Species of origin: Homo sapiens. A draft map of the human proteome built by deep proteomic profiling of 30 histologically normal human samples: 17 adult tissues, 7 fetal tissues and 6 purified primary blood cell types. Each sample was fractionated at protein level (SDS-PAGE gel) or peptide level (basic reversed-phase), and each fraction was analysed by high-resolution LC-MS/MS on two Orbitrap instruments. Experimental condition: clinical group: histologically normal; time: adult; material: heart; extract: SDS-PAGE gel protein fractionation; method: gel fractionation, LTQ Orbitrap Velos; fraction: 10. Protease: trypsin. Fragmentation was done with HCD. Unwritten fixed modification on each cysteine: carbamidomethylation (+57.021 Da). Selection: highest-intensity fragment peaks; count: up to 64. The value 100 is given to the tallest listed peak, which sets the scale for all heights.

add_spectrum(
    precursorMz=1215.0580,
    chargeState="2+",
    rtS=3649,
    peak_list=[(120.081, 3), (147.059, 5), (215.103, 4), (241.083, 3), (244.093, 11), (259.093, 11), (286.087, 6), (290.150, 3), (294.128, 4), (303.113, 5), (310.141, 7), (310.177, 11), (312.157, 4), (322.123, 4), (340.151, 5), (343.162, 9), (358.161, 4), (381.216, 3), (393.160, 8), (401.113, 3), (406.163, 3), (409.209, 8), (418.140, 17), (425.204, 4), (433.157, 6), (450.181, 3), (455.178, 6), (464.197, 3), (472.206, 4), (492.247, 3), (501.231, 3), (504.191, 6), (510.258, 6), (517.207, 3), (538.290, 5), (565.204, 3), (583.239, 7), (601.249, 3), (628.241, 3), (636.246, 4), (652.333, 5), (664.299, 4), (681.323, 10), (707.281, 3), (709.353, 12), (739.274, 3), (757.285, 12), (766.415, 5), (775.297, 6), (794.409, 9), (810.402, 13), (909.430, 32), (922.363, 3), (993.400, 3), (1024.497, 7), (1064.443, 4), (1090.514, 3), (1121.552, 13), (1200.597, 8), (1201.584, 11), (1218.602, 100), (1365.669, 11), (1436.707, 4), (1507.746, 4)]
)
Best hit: [Carbamyl]-EEVDQMFAAFPPDVTGNLDYK (confident, 99%)
PTMs: carbamylation on the N-terminus | Formula: C108H157N25O37S | Calculated mass: 2428.0893 Da | Error: +5.0 ppm | Intensity explained: 59% | Protein's organism: Homo sapiens
Ion assignments:
F immonium: 120.081
int VD: 215.103
int DQ: 244.093
int FAA: 290.150
int PPD: 310.141
y2+: 310.177
int PDV: 312.157
int VDQ: 343.162
int PPDV: 409.209
y3+: 425.204
int EVDQ: 472.206
int PPDVT: 510.258
y4+: 538.290
y5+: 652.333
y6+: 709.353
b6-H2O+: 757.285
b6+: 775.297
y7+: 810.402
b7+: 922.363
b8+: 993.400
y9+: 1024.497
b9+: 1064.443
y10+: 1121.552
y11-H2O+: 1200.597
y11-NH3+: 1201.584
y11+: 1218.602
y12+: 1365.669
y13+: 1436.707
y14+: 1507.746